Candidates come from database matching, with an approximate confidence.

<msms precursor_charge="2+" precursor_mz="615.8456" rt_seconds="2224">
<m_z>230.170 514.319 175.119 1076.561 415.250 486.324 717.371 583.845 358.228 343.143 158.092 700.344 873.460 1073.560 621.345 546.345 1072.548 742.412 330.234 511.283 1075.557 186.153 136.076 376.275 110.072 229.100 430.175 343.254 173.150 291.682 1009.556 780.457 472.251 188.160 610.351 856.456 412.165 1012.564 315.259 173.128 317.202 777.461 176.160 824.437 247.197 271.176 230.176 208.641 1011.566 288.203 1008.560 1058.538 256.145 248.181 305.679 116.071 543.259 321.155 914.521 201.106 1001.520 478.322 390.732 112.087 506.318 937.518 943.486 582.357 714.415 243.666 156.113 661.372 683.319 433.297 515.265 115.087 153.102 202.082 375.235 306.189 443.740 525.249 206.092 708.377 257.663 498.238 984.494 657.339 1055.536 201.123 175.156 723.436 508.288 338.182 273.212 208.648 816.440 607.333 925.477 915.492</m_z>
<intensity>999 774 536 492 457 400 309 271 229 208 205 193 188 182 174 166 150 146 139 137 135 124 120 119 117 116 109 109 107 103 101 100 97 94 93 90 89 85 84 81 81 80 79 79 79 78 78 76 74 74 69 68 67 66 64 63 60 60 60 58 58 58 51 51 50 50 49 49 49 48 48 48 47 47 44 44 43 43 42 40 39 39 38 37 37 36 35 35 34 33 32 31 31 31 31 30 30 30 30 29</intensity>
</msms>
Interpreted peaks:
* 175.119 = y1+
* 288.203 = y2+
* 375.235 = y3+
* 717.371 = y6+
* 816.440 = y7+
* 873.460 = y8+
* 358.228 = b1+
* 415.250 = b2+
* 514.319 = b3+
* 742.412 = b5+
* 856.456 = b6+
* 943.486 = b7+
* 158.092 = y1-NH3+
* 271.176 = y2-NH3+
* 472.251 = y4-NH3+
* 700.344 = y6-NH3+
* 925.477 = b7-H2O+
* 330.234 = a1+
* 486.324 = a3+
* 714.415 = a5+
* 915.492 = a7+
* 607.333 = p-NH3++
* 343.143 = internal PMN
* 430.175 = internal PMNS
* 543.259 = internal PMNSL
* 112.087 = immonium R-NH3
* 230.170 = tag ion
Top candidate: [+229.1629]-QGVPMNSLR
Probability correct: 99%
PTMs: a TMT 6/10/11-plex tag on the N-terminus | Chemical formula: C49[13C]4H92N15[15N]O15S | Calculated mass: 1229.6753 Da | Explained intensity: 49% | Bond coverage: 7 of 8 | From protein: Small ubiquitin-related modifier 1 (SUMO1, P63165) | Location: 55-63 | Protein's organism: Homo sapiens | Neutral mass: 1229.677 Da

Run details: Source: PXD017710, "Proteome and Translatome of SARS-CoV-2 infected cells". Taxon: Homo sapiens. The digestion used trypsin. Run on Q Exactive HF, fragmented with HCD.